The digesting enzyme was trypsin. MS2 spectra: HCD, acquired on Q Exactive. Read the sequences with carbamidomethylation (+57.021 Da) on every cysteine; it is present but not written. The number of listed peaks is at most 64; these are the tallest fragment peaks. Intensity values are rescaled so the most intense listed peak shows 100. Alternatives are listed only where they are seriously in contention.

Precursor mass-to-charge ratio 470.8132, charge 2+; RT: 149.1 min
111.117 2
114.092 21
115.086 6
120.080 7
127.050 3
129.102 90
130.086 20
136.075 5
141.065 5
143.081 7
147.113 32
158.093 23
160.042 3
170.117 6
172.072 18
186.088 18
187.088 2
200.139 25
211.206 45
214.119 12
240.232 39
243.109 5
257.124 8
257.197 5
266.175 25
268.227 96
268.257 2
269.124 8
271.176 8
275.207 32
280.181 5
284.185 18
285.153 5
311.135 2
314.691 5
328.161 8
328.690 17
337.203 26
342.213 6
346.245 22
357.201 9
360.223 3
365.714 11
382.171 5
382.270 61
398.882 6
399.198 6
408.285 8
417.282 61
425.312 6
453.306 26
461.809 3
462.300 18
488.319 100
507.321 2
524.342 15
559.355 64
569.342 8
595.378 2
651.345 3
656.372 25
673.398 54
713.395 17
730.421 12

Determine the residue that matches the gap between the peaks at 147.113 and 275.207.
Measured gap 128.094 versus residue mass 128.095: a match to lysine (K).

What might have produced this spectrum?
{"[Myristoyl]-GNAAAAKK": "high, 90%"}

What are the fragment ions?
488.319 is y5, 268.227 is b1, 129.102 is y1-18, 559.355 is y6, 382.270 is b2, 417.282 is y4, 673.398 is y7, 240.232 is a1, 147.113 is y1, 275.207 is y2, 453.306 is b3, 337.203 is y7(2+), 200.139 is internal AK, 656.372 is y7-17, 158.093 is internal NA-28, 346.245 is y3, 130.086 is y1-17, 462.300 is parent-17(2+), 186.088 is internal NA, 328.690 is y7-17(2+), 524.342 is b4, 214.119 is internal AAA, 257.124 is internal NAA, 271.176 is internal AAK, 328.161 is internal NAAA, 143.081 is internal AA, 425.312 is a3, 115.086 is internal AA-28, 342.213 is internal AAAK, 280.181 is y6(2+), 257.197 is y2-18, 285.153 is internal AAAA, 461.809 is parent-18(2+), 507.321 is b4-17, 595.378 is b5

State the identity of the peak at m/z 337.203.
At m/z 337.203: y7(2+), corresponding to the last 7 residues (NAAAAKK), charge 2+.

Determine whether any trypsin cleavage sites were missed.
Missed cleavage count: 1; located after K7.